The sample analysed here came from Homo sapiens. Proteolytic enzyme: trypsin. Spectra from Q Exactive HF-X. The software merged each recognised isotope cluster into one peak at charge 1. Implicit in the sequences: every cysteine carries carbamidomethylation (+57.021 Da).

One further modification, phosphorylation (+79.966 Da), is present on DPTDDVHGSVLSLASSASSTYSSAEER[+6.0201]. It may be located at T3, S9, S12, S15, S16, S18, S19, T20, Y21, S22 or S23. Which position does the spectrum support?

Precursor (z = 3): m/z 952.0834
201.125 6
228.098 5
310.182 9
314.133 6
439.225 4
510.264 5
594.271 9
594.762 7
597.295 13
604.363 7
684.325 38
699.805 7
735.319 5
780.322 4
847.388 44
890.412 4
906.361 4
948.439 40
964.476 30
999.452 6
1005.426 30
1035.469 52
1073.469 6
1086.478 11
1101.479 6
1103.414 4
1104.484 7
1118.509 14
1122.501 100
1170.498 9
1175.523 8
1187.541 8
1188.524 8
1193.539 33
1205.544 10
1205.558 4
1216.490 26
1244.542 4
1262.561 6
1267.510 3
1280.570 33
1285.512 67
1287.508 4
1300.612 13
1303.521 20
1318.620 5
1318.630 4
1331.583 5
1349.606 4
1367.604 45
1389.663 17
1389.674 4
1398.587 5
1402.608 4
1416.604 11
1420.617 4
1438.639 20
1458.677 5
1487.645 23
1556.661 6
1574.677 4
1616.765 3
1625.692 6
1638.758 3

Supporting ion data: b10 at 1103.414, b11 at 1216.490 and y16 at 1638.758. Fit: S9, not S12. The evidence from b3 at 314.133 and b7 at 780.322 fits S9 and not T3. Compatible with b11 at 1216.490, y13 at 1367.604 and b14 at 1487.645: S9. Not compatible: S15. The position is S9, as in DPTDDVHGS[+79.9663]VLSLASSASSTYSSAEER[+6.0201].

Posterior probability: 95%
Identified fragments: 310.182 -> y2, 439.225 -> y3, 510.264 -> y4, 597.295 -> y5, 684.325 -> y6, 847.388 -> y7, 948.439 -> y8, 1035.469 -> y9, 1122.501 -> y10, 1193.539 -> y11, 1280.570 -> y12, 1367.604 -> y13, 1438.639 -> y14, 1638.758 -> y16, 314.133 -> b3, 780.322 -> b7, 1103.414 -> b10, 1216.490 -> b11, 1303.521 -> b12, 1416.604 -> b13, 1487.645 -> b14, 1574.677 -> b15, 1104.484 -> y10-H2O, 1175.523 -> y11-H2O, 1262.561 -> y12-H2O, 1420.617 -> y14-H2O, 906.361 -> b9-H3PO4, 1005.426 -> b10-H3PO4, 1118.509 -> b11-H3PO4, 1205.544 -> b12-H3PO4, 1285.512 -> b12-H2O, 1318.630 -> b13-H3PO4, 1398.587 -> b13-H2O, 699.805 -> b13-H2O++, 1389.663 -> b14-H3PO4, 735.319 -> b14-H2O++, 1556.661 -> b15-H2O, 201.125 -> internal LS